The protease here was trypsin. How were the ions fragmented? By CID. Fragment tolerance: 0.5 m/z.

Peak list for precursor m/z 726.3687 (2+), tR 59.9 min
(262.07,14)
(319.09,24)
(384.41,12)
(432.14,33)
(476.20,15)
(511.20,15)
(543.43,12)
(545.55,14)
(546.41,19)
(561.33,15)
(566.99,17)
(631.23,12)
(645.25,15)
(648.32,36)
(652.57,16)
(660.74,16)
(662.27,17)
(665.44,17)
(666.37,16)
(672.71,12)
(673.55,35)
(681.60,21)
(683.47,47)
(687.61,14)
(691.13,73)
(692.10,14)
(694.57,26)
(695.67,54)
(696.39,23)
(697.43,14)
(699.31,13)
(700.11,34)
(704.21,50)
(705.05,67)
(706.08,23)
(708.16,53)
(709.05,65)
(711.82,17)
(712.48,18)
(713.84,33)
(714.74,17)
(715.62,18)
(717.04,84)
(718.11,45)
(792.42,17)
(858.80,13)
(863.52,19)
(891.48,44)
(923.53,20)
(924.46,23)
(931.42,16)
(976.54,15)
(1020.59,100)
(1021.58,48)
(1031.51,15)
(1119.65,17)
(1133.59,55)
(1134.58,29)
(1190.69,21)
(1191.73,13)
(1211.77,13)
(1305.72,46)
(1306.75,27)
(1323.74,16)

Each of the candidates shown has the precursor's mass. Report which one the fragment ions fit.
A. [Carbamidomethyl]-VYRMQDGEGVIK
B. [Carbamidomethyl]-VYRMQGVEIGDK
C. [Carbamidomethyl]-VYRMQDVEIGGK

B, [Carbamidomethyl]-VYRMQGVEIGDK. Looking at matched b and y ions, we get 7 for A, 17 for B and 7 for C.

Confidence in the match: good
Fragment assignments: 262.07 y2; 319.09 y3; 432.14 y4; 561.33 y5; 976.54 y9; 566.99 y10++; 648.32 y11++; 476.20 b3; 792.42 b6; 891.48 b7; 1020.59 b8; 1133.59 b9; 1190.69 b10; 1305.72 b11; 699.31 y7-H2O; 1021.58 b8 M+1; 1134.58 b9 M+1; 1191.73 b10 M+1; 1306.75 b11 M+1